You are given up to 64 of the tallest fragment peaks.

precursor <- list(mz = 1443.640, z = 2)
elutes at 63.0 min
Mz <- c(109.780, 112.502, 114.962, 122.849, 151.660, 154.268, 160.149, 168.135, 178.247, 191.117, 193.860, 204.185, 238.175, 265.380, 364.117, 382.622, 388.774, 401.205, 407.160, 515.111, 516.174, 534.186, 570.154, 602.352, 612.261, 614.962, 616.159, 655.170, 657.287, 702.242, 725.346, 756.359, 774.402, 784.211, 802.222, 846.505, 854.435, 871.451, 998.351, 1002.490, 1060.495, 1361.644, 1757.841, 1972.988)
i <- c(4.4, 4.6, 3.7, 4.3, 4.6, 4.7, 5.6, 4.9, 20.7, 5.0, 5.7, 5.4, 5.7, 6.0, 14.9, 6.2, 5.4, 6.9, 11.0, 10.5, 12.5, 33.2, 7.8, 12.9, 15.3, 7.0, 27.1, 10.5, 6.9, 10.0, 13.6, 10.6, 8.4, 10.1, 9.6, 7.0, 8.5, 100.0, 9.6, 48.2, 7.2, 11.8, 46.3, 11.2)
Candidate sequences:
1. TM[+15.9949]DC[+47.9847]TGEITLPEGIEMVMPGDNVEIK [possible, 40%]
Ion assignments: b3 = 364.12, internal TGEI = 401.21, b4 = 515.11, y5 = 602.35, internal PGDNVE = 612.26, b5 = 616.16, b6-H2O = 655.17, internal PEGIEM = 657.29, y7 = 774.40, b7-H2O = 784.21, b7 = 802.22, y8 = 871.45, b9-H2O = 998.35, y9 = 1002.49, y12 = 1361.64, y16 = 1757.84

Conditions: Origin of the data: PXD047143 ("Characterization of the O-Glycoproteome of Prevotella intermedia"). Organism of origin: Prevotella intermedia ATCC 25611 = DSM 20706. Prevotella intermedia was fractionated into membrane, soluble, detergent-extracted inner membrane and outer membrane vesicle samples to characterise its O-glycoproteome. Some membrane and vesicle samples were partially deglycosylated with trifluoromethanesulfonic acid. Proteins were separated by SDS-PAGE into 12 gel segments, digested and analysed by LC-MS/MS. Sample details: strain: ATCC 25611. The peptides come from proteins digested with trypsin. Instrument = Orbitrap Fusion Lumos.